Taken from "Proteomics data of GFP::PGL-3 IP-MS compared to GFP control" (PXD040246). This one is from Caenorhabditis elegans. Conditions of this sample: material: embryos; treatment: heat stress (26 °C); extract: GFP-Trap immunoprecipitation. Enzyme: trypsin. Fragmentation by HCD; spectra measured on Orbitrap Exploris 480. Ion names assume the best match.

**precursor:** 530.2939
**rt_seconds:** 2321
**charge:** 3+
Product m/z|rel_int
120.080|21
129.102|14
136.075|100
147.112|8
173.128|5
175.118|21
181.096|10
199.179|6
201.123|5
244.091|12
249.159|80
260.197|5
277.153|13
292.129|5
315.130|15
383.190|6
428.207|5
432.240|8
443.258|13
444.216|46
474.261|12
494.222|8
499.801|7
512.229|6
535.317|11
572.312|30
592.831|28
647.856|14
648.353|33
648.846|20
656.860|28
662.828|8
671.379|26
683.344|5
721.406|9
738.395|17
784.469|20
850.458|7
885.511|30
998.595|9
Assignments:
- 175.118: y1
- 444.216: y4
- 572.312: y5
- 671.379: y6
- 784.469: y7
- 885.511: y8
- 443.258: y8^2
- 998.595: y9
- 499.801: y9^2
- 535.317: y10^2
- 592.831: y11^2
- 656.860: y12^2
- 738.395: y13^2
- 277.153: b2
- 647.856: y12-H2O^2
- 648.353: y12-NH3^2
- 249.159: a2
- 244.091: internal-QD
- 292.129: internal-YQ
- 315.130: internal-QDA
- 136.075: imm(Y)
Possible peptides: {"LYQDALTLVKPGDR": "near certain"}
Formula: C71H117N19O22
Mass error: -1.4 ppm
Share of listed intensity explained: 77%
Bonds covered: 11 of 13
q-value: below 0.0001
Observed mass: 1587.860 Da